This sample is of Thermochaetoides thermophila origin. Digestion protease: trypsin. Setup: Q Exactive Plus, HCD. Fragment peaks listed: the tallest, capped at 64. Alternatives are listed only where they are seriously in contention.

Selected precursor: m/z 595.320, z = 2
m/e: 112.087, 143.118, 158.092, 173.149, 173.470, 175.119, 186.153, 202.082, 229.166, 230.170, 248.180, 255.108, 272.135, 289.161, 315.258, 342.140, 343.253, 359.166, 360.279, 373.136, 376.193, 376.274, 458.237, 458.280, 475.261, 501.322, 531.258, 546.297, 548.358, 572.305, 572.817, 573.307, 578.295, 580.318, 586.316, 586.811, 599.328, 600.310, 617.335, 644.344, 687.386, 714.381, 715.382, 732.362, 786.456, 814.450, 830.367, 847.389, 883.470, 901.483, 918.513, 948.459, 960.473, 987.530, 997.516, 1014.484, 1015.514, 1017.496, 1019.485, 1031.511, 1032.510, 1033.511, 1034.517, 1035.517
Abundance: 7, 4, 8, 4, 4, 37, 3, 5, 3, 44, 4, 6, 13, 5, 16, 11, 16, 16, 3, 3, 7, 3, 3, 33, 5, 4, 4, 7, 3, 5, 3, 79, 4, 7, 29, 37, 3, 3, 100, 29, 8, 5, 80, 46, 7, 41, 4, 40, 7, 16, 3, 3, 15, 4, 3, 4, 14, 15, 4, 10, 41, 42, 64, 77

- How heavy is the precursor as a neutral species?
  1188.625 Da [(m/z − 1.00728) × 2].

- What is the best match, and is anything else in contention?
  {"(+229.16)-IDDAAVSNR": "confident"}

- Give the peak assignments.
  y1 = 175.119; y2 = 289.161; y3 = 376.193; y4 = 475.261; y5 = 546.297; y6 = 617.335; y7 = 732.362; y8 = 847.389; b1 = 343.253; b2 = 458.280; b3 = 573.307; b4 = 644.344; b5 = 715.382; b6 = 814.450; b7 = 901.483; y1-NH3 = 158.092; y2-NH3 = 272.135; y3-NH3 = 359.166; y4-NH3 = 458.237; y6-H2O = 599.328; y6-NH3 = 600.310; y8-NH3 = 830.367; b7-H2O = 883.470; b8-H2O = 997.516; a1 = 315.258; a5 = 687.386; a6 = 786.456; prec-H2O++ = 586.316; prec-NH3++ = 586.811; int. SN = 202.082; int. DDAA = 373.136; imm. R-NH3 = 112.087; whole tag = 230.170

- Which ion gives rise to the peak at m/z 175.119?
  Peak m/z 175.119 -> y1: the last residue (R), charge 1+.